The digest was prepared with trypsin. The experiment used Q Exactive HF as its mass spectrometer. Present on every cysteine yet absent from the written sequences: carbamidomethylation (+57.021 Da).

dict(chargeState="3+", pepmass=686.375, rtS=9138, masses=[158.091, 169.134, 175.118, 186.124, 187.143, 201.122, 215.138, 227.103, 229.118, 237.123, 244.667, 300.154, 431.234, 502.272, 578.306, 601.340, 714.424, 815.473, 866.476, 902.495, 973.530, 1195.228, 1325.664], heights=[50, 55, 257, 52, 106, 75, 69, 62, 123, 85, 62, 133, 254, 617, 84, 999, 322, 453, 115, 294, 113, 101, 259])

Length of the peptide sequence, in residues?
Residue count: 20.

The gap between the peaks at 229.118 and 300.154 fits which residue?
The difference is 71.036, which corresponds to alanine (A), residue mass 71.037.

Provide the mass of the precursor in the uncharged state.
Subtract 1.00728 from the m/z and multiply the result by 3: 2056.103 Da.

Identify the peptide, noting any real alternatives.
LDAVNRITSNASTIVANAAR - near certain

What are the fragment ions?
m/z 175.12: y1
m/z 431.23: y4
m/z 502.27: y5
m/z 601.34: y6
m/z 714.42: y7
m/z 815.47: y8
m/z 902.50: y9
m/z 973.53: y10
m/z 229.12: b2
m/z 300.15: b3
m/z 578.31: b11²⁺
m/z 158.09: y1-NH3
m/z 866.48: b8-NH3
m/z 1325.66: b13-H2O
m/z 201.12: a2
m/z 187.14: IT-CO internal
m/z 215.14: IT internal

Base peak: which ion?
The peak at m/z 601.340 is assigned to y6, which represents the last 6 residues (VANAAR), charge 1+.

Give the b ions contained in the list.
b2, b3 and b11.